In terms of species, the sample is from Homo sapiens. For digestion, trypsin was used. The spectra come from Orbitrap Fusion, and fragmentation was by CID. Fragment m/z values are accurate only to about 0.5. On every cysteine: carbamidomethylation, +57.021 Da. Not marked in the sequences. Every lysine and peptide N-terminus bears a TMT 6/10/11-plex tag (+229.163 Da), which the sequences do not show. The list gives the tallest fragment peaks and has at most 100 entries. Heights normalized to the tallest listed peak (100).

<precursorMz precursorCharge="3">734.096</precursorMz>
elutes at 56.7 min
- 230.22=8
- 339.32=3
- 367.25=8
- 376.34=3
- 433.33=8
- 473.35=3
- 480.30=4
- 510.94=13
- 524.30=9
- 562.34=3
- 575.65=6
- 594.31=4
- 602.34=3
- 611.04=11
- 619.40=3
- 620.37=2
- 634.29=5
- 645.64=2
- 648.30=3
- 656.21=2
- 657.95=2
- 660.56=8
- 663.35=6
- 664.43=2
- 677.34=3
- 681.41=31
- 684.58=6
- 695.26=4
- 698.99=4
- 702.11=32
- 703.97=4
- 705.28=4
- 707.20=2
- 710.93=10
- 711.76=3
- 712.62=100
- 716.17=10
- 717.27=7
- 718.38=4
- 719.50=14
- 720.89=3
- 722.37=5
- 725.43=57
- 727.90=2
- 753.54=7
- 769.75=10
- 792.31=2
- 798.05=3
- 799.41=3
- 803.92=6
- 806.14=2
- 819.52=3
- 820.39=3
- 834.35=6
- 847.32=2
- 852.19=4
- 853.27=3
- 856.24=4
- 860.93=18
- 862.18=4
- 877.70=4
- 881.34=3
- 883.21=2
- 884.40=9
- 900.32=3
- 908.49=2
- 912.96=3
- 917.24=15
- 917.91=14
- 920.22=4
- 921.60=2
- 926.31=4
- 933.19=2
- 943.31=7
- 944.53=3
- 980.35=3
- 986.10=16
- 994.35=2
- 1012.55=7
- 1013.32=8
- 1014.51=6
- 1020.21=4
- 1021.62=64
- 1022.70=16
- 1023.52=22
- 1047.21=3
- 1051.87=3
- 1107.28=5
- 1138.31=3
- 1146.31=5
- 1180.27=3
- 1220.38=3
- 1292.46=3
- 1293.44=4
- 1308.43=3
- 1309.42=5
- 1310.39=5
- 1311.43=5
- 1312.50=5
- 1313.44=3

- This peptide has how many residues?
  Peptide length = 13 residues.

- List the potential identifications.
  HINTWVAEKTEGK
Assignment confidence: very strong, 99%

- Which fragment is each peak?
  y1 +K at 376.34 | y2 +G at 433.33 | y3 +E at 562.34 | y4 +T at 663.35 | y5 2+ +K at 510.94 | y7 2+ +AE at 611.04 | y8 2+ +V at 660.56 | y11 2+ +NTW at 860.93 | y12 2+ +I at 917.24 | b1 +H at 367.25 | b2 +I at 480.30 | b3 +N at 594.31 | b4 +T at 695.26 | b5 +W at 881.34 | b9 2+ at 769.75 | b11 2+ +TE at 884.40 | y4 isotope at 664.43

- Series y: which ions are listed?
  y1, y2, y3, y4, y5, y7, y8, y11 and y12.